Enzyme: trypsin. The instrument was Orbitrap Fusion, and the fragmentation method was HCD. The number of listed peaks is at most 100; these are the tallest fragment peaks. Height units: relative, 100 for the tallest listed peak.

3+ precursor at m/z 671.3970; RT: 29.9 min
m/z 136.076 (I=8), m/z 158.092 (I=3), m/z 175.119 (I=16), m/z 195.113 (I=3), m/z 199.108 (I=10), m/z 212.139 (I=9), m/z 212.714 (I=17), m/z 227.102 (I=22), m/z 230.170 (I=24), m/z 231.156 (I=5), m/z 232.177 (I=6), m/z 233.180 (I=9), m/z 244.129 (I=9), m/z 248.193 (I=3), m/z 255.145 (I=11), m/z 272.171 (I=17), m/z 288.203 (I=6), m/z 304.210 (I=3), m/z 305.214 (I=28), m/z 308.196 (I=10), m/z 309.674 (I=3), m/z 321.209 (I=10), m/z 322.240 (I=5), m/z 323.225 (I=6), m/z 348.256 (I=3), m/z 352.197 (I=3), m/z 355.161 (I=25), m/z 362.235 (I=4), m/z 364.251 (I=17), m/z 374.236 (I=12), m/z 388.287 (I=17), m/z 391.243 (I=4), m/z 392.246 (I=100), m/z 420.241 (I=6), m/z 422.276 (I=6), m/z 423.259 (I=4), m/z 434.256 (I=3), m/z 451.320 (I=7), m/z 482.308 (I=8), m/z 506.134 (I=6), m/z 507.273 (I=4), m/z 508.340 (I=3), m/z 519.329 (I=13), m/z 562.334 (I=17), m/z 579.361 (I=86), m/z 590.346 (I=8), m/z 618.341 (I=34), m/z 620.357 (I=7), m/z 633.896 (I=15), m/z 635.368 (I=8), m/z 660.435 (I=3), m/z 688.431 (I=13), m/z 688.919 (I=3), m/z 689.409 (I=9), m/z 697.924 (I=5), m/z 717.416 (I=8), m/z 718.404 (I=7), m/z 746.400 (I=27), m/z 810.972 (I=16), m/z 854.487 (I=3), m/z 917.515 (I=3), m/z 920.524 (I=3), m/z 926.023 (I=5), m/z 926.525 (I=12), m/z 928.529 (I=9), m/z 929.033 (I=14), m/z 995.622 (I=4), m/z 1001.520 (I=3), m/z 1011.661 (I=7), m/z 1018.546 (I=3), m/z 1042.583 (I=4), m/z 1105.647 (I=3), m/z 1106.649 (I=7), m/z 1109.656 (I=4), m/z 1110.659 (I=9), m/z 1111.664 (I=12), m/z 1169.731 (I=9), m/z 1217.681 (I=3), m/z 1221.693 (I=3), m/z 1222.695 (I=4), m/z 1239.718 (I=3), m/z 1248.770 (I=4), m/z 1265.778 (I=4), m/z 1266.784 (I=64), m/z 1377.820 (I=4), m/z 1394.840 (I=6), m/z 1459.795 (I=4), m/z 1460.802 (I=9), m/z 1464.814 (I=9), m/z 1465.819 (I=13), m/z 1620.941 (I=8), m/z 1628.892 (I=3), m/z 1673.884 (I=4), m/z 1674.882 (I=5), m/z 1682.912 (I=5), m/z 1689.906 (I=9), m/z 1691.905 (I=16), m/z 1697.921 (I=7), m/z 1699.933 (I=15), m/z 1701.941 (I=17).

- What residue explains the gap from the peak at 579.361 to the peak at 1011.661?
  A residue mass of 432.302, that of lysine (K) with a TMTpro tag, matches the observed gap of 432.300.

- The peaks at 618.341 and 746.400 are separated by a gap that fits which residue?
  The gap amounts to 128.059; the matching residue is glutamine (Q) at residue mass 128.059.

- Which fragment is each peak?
  175.119: y1 +R; 272.171: y2 +P; 482.308: y4 +PL; 579.361: y5 +P; 1011.661: y6 +K[TMTpro]; 1169.731: y8 +GT; 1266.784: y9 +P; 633.896: y9(2+); 1394.840: y10 +Q; 697.924: y10(2+); 1620.941: y12 +PE; 810.972: y12(2+); 392.246: b1 +[TMTpro]-S; 618.341: b3 +PE; 746.400: b4 +Q; 1001.520: b7 +PGT; 717.416: b8(2+) +K[TMTpro]; 158.092: y1-17; 255.145: y2-17; 562.334: y5-17; 1248.770: y9-18; 1377.820: y10-17; 688.919: y10-18(2+); 689.409: y10-17(2+); 364.251: a1; 590.346: a3; 718.404: a4; 195.113: internal-PP; 199.108: internal-PE-28; 227.102: internal-PE; 308.196: internal-PPL; 355.161: internal-PEQ; 688.431: internal-PGTK[TMTpro]; 305.214: intact tag

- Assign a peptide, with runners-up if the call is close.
  [TMTpro]-SPEQPGTK[TMTpro]PPLPR
Assignment confidence: 0.99

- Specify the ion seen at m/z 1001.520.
  What appears at m/z 1001.520 is b7, namely the first 7 residues (SPEQPGT), charge 1+.

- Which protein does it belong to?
  CRACD like (Cracdl, A0A8I6AQQ3), residues 945 to 957 (not unique: other genes encoding it, 1).

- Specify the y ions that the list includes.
  y1, y2, y4, y5, y6, y8, y9, y10 and y12.

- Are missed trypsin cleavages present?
  The peptide contains none.